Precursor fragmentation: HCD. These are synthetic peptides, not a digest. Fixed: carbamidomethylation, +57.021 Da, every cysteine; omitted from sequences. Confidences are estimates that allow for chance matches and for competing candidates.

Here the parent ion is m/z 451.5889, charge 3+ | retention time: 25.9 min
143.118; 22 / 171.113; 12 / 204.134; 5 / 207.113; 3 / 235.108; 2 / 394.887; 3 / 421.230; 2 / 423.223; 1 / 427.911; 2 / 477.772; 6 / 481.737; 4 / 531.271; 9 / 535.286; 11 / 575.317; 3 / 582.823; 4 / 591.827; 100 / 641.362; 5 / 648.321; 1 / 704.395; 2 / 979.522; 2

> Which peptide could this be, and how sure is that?
AVLDLHGKSIDGK (prob. 99%)

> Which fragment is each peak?
204.134 is y2 | 704.395 is y7 | 421.230 is y8^2+ | 477.772 is y9^2+ | 535.286 is y10^2+ | 591.827 is y11^2+ | 394.887 is y11^3+ | 641.362 is y12^2+ | 427.911 is y12^3+ | 171.113 is b2 | 575.317 is b11^2+ | 582.823 is y11-H2O^2+ | 143.118 is a2